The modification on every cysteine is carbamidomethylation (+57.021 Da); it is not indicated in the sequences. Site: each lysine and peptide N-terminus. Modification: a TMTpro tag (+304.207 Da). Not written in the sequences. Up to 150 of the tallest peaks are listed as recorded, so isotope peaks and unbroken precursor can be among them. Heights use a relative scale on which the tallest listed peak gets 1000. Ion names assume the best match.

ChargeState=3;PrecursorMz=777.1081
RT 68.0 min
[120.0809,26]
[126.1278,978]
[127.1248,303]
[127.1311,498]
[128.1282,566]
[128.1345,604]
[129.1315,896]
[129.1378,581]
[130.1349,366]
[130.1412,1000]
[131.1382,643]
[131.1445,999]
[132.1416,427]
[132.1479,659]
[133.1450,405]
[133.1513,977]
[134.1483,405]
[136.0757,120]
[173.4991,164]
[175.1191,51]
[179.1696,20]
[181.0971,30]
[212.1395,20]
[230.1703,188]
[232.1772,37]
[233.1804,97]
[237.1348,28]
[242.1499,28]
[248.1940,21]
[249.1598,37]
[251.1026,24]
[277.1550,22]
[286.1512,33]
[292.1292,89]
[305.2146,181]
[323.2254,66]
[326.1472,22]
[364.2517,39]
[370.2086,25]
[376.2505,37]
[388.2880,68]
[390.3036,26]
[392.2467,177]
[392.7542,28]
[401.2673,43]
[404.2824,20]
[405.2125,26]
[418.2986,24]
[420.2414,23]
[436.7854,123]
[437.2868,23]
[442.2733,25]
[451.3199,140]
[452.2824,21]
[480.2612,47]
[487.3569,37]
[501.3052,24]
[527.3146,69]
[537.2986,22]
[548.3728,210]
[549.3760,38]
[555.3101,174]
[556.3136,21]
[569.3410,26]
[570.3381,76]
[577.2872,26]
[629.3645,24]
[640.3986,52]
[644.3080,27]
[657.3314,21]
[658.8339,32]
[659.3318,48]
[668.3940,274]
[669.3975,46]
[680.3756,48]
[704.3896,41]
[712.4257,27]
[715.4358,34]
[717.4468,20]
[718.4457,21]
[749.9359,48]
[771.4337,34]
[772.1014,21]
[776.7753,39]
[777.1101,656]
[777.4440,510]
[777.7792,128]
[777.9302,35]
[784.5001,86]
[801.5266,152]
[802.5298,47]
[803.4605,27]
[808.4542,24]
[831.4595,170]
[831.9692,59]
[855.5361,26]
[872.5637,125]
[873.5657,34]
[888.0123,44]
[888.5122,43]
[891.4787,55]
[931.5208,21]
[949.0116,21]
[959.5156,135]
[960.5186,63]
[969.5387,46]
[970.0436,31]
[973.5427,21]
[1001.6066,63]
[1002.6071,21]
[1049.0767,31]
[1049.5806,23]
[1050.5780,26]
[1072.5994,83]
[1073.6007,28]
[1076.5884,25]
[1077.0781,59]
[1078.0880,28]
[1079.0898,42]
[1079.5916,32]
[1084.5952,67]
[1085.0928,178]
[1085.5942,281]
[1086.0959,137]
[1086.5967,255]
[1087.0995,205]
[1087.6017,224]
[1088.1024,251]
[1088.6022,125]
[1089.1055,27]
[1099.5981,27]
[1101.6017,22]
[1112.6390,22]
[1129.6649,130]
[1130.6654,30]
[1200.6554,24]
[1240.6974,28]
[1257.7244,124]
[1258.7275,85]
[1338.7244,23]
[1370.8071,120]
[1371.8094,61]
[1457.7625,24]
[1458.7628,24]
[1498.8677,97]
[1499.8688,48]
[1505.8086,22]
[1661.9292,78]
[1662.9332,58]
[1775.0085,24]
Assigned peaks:
| m/z | ion |
|---|---|
| 126.1278 | reporter ion |
| 127.1248 | reporter ion |
| 127.1311 | reporter ion |
| 128.1282 | reporter ion |
| 128.1345 | reporter ion |
| 129.1315 | reporter ion |
| 129.1378 | reporter ion |
| 130.1349 | reporter ion |
| 130.1412 | reporter ion |
| 131.1382 | reporter ion |
| 131.1445 | reporter ion |
| 132.1416 | reporter ion |
| 132.1479 | reporter ion |
| 133.1450 | reporter ion |
| 133.1513 | reporter ion |
| 134.1483 | reporter ion |
| 136.0757 | immonium Y |
| 242.1499 | internal QL |
| 249.1598 | internal YL-CO |
| 277.1550 | internal YL |
| 292.1292 | internal YQ |
| 305.2146 | tag ion |
| 364.2517 | a1 |
| 370.2086 | internal QLQ |
| 392.2467 | b1 |
| 392.7542 | y4-NH3 2+ |
| 401.2673 | y4 2+ |
| 405.2125 | internal LYQ |
| 436.7854 | y5 2+ |
| 437.2868 | y5 2+ iso1 |
| 451.3199 | y1 |
| 501.3052 | y6 2+ |
| 527.3146 | a2 |
| 537.2986 | b2-H2O |
| 548.3728 | y2 |
| 549.3760 | y2 iso1 |
| 555.3101 | b2 |
| 556.3136 | b2 iso1 |
| 629.3645 | y8 2+ |
| 640.3986 | a3 |
| 668.3940 | b3 |
| 669.3975 | b3 iso1 |
| 749.9359 | y10 2+ |
| 771.4337 | prec-NH3 3+ |
| 777.1101 | prec 3+ |
| 777.4440 | prec 3+ iso1 |
| 777.7792 | prec 3+ iso2 |
| 784.5001 | y4-NH3 |
| 801.5266 | y4 |
| 802.5298 | y4 iso1 |
| 803.4605 | a4 |
| 831.4595 | b4 |
| 855.5361 | y5-NH3 |
| 872.5637 | y5 |
| 873.5657 | y5 iso1 |
| 888.0123 | y12 2+ |
| 888.5122 | y12 2+ iso1 |
| 891.4787 | b12 2+ |
| 931.5208 | a5 |
| 959.5156 | b5 |
| 960.5186 | b5 iso1 |
| 969.5387 | y13 2+ |
| 970.0436 | y13 2+ iso1 |
| 1001.6066 | y6 |
| 1002.6071 | y6 iso1 |
| 1072.5994 | b6 |
| 1073.6007 | b6 iso1 |
| 1112.6390 | y7-NH3 |
| 1129.6649 | y7 |
| 1130.6654 | y7 iso1 |
| 1200.6554 | b7 |
| 1240.6974 | y8-NH3 |
| 1257.7244 | y8 |
| 1258.7275 | y8 iso1 |
| 1370.8071 | y9 |
| 1371.8094 | y9 iso1 |
| 1457.7625 | b9 |
| 1458.7628 | b9 iso1 |
| 1498.8677 | y10 |
| 1499.8688 | y10 iso1 |
| 1661.9292 | y11 |
| 1662.9332 | y11 iso1 |
| 1775.0085 | y12 |
Possible identities:
* SYLYQLQQEAPRPK (confident, 99%)
Elemental formula: C94[13C]14H171N23[15N]4O29; Monoisotopic mass: 2328.3087 Da; Share of listed intensity explained: 80%; Source protein: Chimaerin (Chn2, A6K0U4); Residues the ladder does not order: P11-R12

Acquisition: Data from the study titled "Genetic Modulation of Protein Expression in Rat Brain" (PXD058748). Sample organism: Rattus norvegicus. Conditions of this sample: material: whole brain. Enzymatic digestion was performed using trypsin. Mass spectrometer Orbitrap Fusion, fragmentation HCD.